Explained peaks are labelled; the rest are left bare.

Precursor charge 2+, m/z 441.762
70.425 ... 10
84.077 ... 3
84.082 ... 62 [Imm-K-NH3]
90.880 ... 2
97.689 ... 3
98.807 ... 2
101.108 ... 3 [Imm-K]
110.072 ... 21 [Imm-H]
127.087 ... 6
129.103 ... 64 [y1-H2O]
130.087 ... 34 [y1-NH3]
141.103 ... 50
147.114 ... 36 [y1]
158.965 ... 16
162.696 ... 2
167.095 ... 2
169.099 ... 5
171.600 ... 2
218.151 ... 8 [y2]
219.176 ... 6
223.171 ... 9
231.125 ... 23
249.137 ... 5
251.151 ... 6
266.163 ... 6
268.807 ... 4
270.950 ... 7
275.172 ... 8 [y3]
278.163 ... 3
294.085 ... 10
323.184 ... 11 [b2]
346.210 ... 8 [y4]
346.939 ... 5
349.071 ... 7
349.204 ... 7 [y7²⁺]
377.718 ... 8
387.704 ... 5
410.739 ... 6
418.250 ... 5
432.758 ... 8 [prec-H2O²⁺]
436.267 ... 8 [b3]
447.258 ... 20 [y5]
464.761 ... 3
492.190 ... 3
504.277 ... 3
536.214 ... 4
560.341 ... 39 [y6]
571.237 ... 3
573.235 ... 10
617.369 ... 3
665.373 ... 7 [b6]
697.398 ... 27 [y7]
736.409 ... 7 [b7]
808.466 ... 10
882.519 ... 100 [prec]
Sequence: (cam)-KHITAGAK (prob. 50%); or K(cam)HITAGAK (prob. 40%)
Localization is not certain.
Observed mass: 881.509 Da

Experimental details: The sample under study is from Enterobacter cloacae. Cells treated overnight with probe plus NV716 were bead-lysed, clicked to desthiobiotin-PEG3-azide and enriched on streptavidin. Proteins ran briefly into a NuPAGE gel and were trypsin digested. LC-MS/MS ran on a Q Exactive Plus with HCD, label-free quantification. Enzyme: trypsin. For these measurements the instrument was Q Exactive Plus. Note that fragments of known charge are reported as if singly charged.